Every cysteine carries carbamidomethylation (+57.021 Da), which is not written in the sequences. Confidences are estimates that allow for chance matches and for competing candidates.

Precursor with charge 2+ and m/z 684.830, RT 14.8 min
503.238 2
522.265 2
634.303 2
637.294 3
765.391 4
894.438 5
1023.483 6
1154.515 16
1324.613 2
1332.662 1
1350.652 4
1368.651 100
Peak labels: 503.238: y8-H2O^2, 522.265: y4, 634.303: y10^2, 637.294: y5, 765.391: y6, 894.438: y7, 1023.483: y8, 1154.515: y9, 1368.651: parent
Best match: TLMEEKDEAFR, 99%
Mods: none
Explained intensity: 96%
Residues whose order the peaks leave open: E8-R11

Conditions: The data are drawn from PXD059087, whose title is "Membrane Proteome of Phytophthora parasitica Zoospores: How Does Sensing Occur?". The sample was prepared from Phytophthora nicotianae. Sample conditions: material: zoospore flagella membrane fraction; time: zoospore stage; medium: V8 liquid medium, then 2% water agar for 7 days, zoospores released in water; extract: membrane-enriched (Mem-PER), SDS-PAGE gel band in-gel tryptic digest. Digestion of the proteins employed trypsin. Which instrument? timsTOF Pro.